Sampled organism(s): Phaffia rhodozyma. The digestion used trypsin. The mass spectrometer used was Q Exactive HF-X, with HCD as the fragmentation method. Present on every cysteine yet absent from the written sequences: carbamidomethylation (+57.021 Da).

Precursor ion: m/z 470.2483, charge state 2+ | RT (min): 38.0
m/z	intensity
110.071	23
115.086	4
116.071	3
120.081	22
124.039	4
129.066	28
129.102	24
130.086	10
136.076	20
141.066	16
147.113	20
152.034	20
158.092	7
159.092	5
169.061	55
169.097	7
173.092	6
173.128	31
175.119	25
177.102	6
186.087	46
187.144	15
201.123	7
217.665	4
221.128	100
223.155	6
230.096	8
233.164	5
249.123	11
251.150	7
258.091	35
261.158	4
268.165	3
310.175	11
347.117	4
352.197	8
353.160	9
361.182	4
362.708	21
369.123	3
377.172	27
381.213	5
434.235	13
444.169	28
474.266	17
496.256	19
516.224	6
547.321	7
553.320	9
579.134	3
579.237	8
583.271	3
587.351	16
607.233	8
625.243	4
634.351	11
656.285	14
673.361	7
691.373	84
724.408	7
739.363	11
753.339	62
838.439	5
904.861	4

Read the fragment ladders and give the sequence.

From precursor m/z 470.2483 and charge 2+, the neutral mass comes to 938.482 Da.

In the y series, reading runs from the C-terminus and begins at water plus a proton (19.018):
y1 175.119: +156.101 = R
y 434.235: +259.116 = tentatively C(+57.02) + V, or K + M, or M + Q, order unknown
y 547.321: +113.086 = L/I
y 634.351: +87.030 = S
y 691.373: +57.022 = G
y 838.439: +147.066 = F
From the last y ion to the intact peptide (MH+): 101.05 = T

What the steps support is TFGSL<259.116>R; they leave the rest open. L stands for leucine or isoleucine, which have the same mass.

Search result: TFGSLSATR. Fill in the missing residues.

259.116 = SAT (calculated 259.117)
Total: 938.482 Da calculated, 938.482 Da from the precursor.

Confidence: 99%
Ions assigned: a2 221.128; y7 691.373; y1 175.119; Imm-F 120.081; y4 434.235; y6 634.351; b2 249.123; y1-NH3 158.092; y5 547.321; y7-H2O 673.361; y8 838.439